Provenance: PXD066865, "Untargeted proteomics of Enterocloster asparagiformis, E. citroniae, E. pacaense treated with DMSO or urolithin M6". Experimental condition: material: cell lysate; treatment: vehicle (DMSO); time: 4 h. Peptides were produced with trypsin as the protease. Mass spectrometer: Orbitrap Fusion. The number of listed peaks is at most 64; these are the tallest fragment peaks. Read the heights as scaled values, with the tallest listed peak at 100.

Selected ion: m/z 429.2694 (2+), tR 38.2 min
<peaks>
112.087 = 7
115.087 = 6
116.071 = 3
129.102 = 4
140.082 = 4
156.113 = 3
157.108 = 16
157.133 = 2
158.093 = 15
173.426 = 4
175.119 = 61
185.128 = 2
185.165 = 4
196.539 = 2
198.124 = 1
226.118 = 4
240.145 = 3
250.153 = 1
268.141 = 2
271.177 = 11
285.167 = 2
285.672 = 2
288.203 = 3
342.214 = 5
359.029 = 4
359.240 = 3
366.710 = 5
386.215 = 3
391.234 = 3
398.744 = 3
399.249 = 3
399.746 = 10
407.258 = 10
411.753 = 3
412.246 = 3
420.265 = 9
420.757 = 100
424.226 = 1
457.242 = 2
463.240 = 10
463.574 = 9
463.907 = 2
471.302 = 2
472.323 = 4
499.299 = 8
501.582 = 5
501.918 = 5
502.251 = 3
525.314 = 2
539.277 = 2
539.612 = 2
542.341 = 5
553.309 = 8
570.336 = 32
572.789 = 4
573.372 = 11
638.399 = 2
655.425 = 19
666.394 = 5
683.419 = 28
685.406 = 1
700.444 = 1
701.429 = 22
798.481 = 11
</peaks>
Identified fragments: [(112.087, "imm(R-17)"), (157.108, "y1-18"), (157.133, "int(LA-28)"), (158.093, "y1-17"), (175.119, "y1"), (185.128, "int(LA)"), (250.153, "b4^2"), (268.141, "b2-17"), (271.177, "y2-17"), (285.167, "b2"), (285.672, "b5^2"), (288.203, "y2"), (342.214, "b6^2"), (359.240, "y3"), (386.215, "b3"), (420.265, "precursor-18^2"), (420.757, "precursor-17^2"), (471.302, "a4"), (472.323, "y4"), (499.299, "b4"), (542.341, "a5"), (553.309, "b5-17"), (570.336, "b5"), (573.372, "y5"), (655.425, "a6"), (666.394, "b6-17"), (683.419, "b6"), (701.429, "y6")]
Peptide: RQTLALR, very high, 99%
Mods: none | Elemental formula: C36H68N14O10 | Explained intensity: 73% | Cleavages seen: 6 of 6 | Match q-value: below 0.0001 | Observed mass: 856.524 Da | Residues whose order the peaks leave open: none